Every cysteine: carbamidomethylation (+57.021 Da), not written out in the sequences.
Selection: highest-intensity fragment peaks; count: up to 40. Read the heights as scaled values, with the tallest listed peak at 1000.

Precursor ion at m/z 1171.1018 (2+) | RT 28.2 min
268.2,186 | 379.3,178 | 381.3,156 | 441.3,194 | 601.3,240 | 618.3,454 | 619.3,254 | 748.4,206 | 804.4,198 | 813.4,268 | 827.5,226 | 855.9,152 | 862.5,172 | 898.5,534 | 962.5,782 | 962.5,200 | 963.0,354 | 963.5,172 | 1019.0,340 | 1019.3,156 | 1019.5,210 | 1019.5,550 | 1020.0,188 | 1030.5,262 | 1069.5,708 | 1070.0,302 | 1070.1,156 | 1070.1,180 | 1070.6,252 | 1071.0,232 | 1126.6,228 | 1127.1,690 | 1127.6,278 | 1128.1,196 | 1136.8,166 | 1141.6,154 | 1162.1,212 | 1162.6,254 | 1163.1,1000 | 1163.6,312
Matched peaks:
| m/z | ion |
|---|---|
| 618.3 | y6 |
| 804.4 | y8 |
| 268.2 | b3 |
| 381.3 | b4 |
| 1030.5 | b10 |
| 862.5 | b16++ |
| 962.5 | b18++ |
| 1019.0 | b19++ |
| 1069.5 | b20++ |
| 601.3 | y6-NH3 |
| 1126.6 | b21++ or y21-H2O++ |
| 1162.1 | precursor-H2O++ |
| 1163.1 | precursor-NH3++ |
Proposed peptides: {"APVISAEKAYHEQLSVAEITNA": 0.90}
Calculated monoisotopic mass: 2340.1961 Da
Precursor mass error: -3.0 ppm
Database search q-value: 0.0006
Cleavage: one end was not made by the enzyme
Residues whose order the peaks leave open: A1-V3, S5-Y10, H11-L14, S15-V16, A17-E18, N21-A22

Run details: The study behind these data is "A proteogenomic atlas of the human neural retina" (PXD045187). The material is from Homo sapiens. The sample: material: neural retina; clinical group: healthy (no visual impairment). The digest was prepared with chymotrypsin. The spectra were recorded on timsTOF Pro 2. Fragments were measured at unit resolution, so match them within 0.5 m/z.